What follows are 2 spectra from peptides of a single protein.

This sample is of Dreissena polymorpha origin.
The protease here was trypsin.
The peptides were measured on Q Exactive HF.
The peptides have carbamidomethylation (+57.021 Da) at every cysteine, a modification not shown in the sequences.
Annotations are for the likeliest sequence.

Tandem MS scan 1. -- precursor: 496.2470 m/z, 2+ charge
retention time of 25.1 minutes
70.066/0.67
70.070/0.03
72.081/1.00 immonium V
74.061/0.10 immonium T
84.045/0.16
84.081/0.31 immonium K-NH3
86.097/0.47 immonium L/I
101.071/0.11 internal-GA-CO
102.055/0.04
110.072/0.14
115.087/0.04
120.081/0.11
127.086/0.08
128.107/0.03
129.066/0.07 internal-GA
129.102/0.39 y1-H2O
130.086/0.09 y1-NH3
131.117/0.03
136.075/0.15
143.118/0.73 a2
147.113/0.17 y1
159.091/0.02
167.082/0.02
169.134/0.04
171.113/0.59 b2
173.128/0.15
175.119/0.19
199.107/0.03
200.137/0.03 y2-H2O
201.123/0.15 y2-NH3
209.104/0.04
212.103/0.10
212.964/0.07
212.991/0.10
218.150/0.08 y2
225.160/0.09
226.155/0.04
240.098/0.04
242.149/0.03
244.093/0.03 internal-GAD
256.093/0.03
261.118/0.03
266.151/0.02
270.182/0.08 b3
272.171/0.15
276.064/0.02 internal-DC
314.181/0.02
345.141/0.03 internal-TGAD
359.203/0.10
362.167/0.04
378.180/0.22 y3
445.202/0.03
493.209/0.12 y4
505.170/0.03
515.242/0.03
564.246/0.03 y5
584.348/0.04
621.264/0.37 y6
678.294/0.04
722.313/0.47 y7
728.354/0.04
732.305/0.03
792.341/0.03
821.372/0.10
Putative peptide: GLVTGADCAK [secure]

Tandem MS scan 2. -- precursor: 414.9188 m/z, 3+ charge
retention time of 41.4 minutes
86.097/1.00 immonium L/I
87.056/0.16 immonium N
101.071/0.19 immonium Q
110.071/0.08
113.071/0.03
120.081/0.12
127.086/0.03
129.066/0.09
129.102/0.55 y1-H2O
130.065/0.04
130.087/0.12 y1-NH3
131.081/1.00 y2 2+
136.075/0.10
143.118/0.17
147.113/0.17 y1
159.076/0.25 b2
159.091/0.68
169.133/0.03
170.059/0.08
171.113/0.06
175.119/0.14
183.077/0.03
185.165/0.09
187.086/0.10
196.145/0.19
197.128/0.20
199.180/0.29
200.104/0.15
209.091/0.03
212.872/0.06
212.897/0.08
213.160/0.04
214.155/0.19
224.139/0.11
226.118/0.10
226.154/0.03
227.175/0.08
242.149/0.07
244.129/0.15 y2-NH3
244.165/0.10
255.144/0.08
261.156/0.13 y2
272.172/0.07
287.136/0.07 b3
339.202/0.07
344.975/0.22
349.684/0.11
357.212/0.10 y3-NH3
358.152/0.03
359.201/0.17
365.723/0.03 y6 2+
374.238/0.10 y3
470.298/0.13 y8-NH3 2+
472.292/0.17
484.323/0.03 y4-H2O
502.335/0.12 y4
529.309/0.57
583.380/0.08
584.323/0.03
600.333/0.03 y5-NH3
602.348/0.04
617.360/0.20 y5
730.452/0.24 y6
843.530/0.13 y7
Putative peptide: SAQIIIDKLNK [secure]

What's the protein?
ELMO domain-containing protein (DPMN_175949, A0A9D4E635).

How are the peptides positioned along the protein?
SAQIIIDKLNK (77-87), GLVTGADCAK (604-613).

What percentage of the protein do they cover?
A total of 21 of 667 residues (3%).